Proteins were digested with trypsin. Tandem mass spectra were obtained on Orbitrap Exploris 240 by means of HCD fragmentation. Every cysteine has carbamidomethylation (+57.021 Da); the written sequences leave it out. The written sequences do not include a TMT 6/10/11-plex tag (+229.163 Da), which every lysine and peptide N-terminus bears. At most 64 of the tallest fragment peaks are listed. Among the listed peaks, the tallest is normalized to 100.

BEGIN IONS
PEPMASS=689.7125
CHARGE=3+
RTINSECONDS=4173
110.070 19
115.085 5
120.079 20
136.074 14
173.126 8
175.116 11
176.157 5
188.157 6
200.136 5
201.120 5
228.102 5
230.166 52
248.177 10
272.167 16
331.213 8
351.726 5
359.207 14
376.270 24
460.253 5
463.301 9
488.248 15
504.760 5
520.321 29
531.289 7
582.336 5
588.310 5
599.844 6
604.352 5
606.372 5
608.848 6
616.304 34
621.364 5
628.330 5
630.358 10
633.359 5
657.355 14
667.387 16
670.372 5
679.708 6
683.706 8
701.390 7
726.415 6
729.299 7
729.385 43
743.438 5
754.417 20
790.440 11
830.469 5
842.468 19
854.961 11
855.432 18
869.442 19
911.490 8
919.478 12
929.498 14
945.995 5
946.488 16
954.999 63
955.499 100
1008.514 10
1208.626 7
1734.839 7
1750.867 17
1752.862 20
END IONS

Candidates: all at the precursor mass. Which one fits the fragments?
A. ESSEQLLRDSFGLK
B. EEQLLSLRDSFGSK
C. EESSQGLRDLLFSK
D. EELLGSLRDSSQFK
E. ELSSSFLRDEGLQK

B: EEQLLSLRDSFGSK. Ion matches (b and y): 3 for A, 17 for B, 8 for C, 5 for D and 3 for E.

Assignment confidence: 0.99
Matched peaks:
* 120.079 = F immonium
* 173.126 = internal-LS-CO
* 201.120 = internal-LS
* 230.166 = intact tag
* 331.213 = a1
* 359.207 = b1
* 376.270 = y1
* 460.253 = a2
* 463.301 = y2
* 488.248 = b2
* 504.760 = y7-NH3++
* 520.321 = y3
* 588.310 = a3
* 599.844 = b8++
* 616.304 = b3
* 657.355 = b9++
* 667.387 = y4
* 683.706 = precursor-H2O+++
* 701.390 = a4
* 726.415 = y11++
* 729.385 = b4
* 754.417 = y5
* 790.440 = y12++
* 842.468 = b5
* 854.961 = y13++
* 869.442 = y6
* 911.490 = b6-H2O
* 929.498 = b6
* 1008.514 = y7-NH3
* 1208.626 = y9-NH3